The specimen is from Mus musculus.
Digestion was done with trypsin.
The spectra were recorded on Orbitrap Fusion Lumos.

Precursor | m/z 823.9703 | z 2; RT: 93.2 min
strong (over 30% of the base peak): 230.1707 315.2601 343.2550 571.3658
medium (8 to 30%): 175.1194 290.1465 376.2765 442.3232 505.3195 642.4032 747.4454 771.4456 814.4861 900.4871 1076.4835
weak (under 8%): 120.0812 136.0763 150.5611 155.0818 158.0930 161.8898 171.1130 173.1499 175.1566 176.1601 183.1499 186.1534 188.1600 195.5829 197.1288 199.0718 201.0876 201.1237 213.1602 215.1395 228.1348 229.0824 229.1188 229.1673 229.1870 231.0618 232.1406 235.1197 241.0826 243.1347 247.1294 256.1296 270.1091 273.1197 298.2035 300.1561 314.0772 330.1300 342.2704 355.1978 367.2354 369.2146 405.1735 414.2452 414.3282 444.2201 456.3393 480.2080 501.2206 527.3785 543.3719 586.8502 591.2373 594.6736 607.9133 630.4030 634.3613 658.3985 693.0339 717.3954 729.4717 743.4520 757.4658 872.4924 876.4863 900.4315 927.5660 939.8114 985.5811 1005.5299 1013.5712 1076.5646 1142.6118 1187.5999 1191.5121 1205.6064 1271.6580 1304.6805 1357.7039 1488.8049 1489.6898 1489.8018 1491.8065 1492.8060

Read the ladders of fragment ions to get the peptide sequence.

The precursor ion (m/z 823.9703, charge 2+) has a neutral mass of 1645.926 Da.

The y ladder begins at 19.018 (water plus a proton) and is read from the C-terminus:
y1 376.2765: +357.2587 = K(+229.16)
y2 505.3195: +129.0430 = E
y3 634.3613: +129.0418 = E
y4 747.4454: +113.0841 = L/I
y5 876.4863: +129.0409 = E
y6 1005.5299: +129.0436 = E
y7 1076.5646: +71.0347 = A
y8 1205.6064: +129.0418 = E
y9 1304.6805: +99.0741 = V
Intact peptide (MH+) less the final y ion: 342.25 = L/I with the terminal +229.16

b ions, from the N-terminus, starting at a proton (1.007):
b1 343.2550: +342.2477 = L/I with the terminal +229.16
b2 442.3232: +99.0682 = V
b3 571.3658: +129.0426 = E
b4 642.4032: +71.0374 = A
b5 771.4456: +129.0424 = E
b6 900.4871: +129.0415 = E
b7 1013.5712: +113.0841 = L/I
b8 1142.6118: +129.0406 = E
b9 1271.6580: +129.0462 = E
Remainder from the last b ion to MH+ minus water: 357.26 = K(+229.16)

So the match is (+229.16)-LVEAEELEEK(+229.16), and its mass works out to 1645.918 Da. The masses do not tell L from I, so that choice is not read from the ladders.

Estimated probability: 99%
Marked peaks: y1 (376.2765), y2 (505.3195), y3 (634.3613), y4 (747.4454), y5 (876.4863), y6 (1005.5299), y7 (1076.5646), y8 (1205.6064), y9 (1304.6805), b1 (343.2550), b2 (442.3232), b3 (571.3658), b4 (642.4032), b5 (771.4456), b6 (900.4871), b7 (1013.5712), b8 (1142.6118), b9 (1271.6580), y8-H2O (1187.5999), a1 (315.2601), a2 (414.3282), a3 (543.3719), a5 (743.4520), a6 (872.4924), a7 (985.5811), EA internal (201.0876), VE-CO internal (201.1237), EL-CO internal (215.1395), VE internal (229.1188), EL internal (243.1347), VEA internal (300.1561), EAE internal (330.1300), EELE internal (501.2206), intact tag (230.1707)
Looks chimeric with: (+229.16)-ILDSVGIEADDDR/2 at m/z 823.93, with y1 (175.1194), y2 (290.1465), y3 (405.1735), b2 (456.3393), y5 (591.2373), b4 (658.3985), b5 (757.4658), b6 (814.4861), b7 (927.5660), y10 (1076.4835), y11 (1191.5121), b11 (1357.7039)